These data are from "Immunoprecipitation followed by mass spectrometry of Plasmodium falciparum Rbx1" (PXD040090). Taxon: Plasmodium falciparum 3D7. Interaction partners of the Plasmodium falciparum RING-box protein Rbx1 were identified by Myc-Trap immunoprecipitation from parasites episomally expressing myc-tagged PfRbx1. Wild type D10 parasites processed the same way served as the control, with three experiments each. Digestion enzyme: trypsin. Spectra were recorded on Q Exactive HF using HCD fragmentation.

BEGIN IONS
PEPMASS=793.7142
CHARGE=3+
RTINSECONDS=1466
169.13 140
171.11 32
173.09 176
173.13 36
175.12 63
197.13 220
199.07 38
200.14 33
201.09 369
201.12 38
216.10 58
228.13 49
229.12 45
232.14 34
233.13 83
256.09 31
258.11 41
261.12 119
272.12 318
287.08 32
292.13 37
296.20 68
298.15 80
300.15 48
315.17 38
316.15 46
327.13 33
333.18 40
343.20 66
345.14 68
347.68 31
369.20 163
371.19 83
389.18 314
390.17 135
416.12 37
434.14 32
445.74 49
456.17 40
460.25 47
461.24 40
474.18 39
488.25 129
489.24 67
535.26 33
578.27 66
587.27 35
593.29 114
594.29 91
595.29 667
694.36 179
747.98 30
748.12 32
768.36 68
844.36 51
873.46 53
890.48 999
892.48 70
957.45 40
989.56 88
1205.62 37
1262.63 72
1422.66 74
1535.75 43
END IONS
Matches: {"AEAVESQELC(+57.02)GSEVPVVPEHGR": "almost certain"}
Modified residues: carbamidomethylation on C10
Elemental formula: C99H159N29O37S
Theoretical neutral mass: 2378.1172 Da
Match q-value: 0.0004
Source protein: Alpha-2-macroglobulin (A2M, Q7SIH1)
Neutral mass: 2378.121 Da
Cleavage: one end was not made by the enzyme
Order not shown by the fragments: A1-E2, E5-S6, Q7-E8, S12-E13, P15-V16, P18-E19
Annotation: internal-VP-CO (169.13), internal-AV (171.11), a2 (173.09), y1 (175.12), internal-VP (197.13), b2 (201.09), internal-VE-CO (201.12), internal-SQ (216.10), internal-VE (229.12), y2 (232.14), internal-QE (258.11), b3 (272.12), internal-VPV (296.20), y5++ (298.15), internal-EAV (300.15), internal-VES (316.15), internal-ESQ-H2O (327.13), a4 (343.20), internal-ESQ (345.14), y6++ (347.68), y3 (369.20), b4 (371.19), internal-C(+57.02)GSE (434.14), y8++ (445.74), internal-ESQE (474.18), y5-NH3 (578.27), b6 (587.27), y5 (595.29), y6 (694.36), b8 (844.36), y8-NH3 (873.46), y8 (890.48), b9 (957.45), y9 (989.56), y11 (1205.62), y12 (1262.63), y13 (1422.66), y14 (1535.75)